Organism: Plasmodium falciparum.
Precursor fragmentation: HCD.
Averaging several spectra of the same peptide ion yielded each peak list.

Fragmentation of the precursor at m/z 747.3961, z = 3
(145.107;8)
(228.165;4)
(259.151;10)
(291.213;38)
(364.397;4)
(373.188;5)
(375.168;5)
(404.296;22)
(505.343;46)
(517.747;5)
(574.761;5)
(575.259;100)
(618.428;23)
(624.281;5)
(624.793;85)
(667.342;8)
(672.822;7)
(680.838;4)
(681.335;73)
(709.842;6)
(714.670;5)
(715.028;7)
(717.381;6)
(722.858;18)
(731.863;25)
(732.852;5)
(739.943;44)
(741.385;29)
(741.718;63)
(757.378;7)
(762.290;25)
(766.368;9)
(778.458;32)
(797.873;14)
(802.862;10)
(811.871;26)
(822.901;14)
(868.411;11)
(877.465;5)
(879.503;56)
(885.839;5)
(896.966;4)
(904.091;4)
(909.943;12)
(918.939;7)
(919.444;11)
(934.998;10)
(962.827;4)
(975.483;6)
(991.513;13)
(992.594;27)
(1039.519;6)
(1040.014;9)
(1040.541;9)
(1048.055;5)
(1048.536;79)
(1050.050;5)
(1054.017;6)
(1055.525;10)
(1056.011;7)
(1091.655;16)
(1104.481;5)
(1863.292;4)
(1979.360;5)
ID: [iTRAQ4plex]-NNNC[Carbamidomethyl]DK[iTRAQ4plex]DVLTC[Carbamidomethyl]ITLK[iTRAQ4plex]
Confidence in the match: 99%
Formula: C85[13C]9H162N25[15N]3O30S2 | Matched intensity: 74% | Backbone bonds with an ion: 13 of 14 | Order taken from the database: C4-D5
Ions assigned: b7²⁺ = 575.26, b8²⁺ = 624.79, b9²⁺ = 681.34, prec-NH3³⁺ = 741.72, y6 = 879.50, y3 = 505.34, y10²⁺ = 739.94, y1 = 291.21, y5 = 778.46, prec-H2O³⁺ = 741.39, y7 = 992.59, b11²⁺ = 811.87, b5 = 762.29, b10²⁺ = 731.86, y4 = 618.43, y2 = 404.30, b10-H2O²⁺ = 722.86, y8 = 1091.66, y14²⁺ = 991.51, b13²⁺+i = 919.44, b12²⁺ = 868.41, b1 = 259.15, b11-H2O²⁺ = 802.86, whole tag = 145.11, b9-NH3²⁺ = 672.82, b13²⁺ = 918.94, b14²⁺ = 975.48, b6²⁺ = 517.75, y12²⁺ = 877.47, b2 = 373.19, LTC[Carbamidomethyl] internal = 375.17